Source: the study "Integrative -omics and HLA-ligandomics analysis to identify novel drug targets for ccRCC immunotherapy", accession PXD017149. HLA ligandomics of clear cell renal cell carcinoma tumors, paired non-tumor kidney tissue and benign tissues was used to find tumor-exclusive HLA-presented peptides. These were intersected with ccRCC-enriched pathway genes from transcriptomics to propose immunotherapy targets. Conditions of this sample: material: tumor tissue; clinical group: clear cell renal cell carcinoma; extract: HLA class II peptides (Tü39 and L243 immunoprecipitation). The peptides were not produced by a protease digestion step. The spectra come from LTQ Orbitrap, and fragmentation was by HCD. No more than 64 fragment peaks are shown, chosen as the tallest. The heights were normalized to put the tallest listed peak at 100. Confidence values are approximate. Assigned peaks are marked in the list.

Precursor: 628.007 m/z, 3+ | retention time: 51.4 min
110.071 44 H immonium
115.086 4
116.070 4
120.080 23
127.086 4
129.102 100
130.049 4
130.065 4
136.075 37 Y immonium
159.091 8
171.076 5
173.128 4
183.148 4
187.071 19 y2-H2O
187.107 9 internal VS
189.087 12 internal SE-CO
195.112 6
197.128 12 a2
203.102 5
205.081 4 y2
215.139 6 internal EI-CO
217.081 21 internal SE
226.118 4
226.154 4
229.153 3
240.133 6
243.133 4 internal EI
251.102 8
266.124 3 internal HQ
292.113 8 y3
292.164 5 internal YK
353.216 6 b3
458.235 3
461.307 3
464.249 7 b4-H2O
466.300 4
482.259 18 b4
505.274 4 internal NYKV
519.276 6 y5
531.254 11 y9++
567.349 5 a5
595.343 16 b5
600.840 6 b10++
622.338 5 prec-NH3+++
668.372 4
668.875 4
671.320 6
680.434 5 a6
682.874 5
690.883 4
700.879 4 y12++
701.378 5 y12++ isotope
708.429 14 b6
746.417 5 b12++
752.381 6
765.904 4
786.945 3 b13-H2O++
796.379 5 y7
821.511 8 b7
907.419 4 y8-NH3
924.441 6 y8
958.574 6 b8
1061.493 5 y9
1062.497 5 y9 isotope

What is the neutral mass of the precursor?
Evaluating 3 × (m/z − 1.00728) gives 1880.999 Da.

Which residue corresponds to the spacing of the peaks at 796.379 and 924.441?
Subtraction gives 128.062, which matches the residue mass of glutamine (Q) (128.059).

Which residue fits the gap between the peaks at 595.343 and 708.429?
That is a gap of 113.086, so it matches leucine or isoleucine (L/I) (residue mass 113.084).

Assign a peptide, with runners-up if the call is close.
* [-17.0265]-QIKEIIIHQNYKVSEG (confidence 99%)

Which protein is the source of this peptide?
Plasma kallikrein (KLKB1, P03952), residues 465 to 480.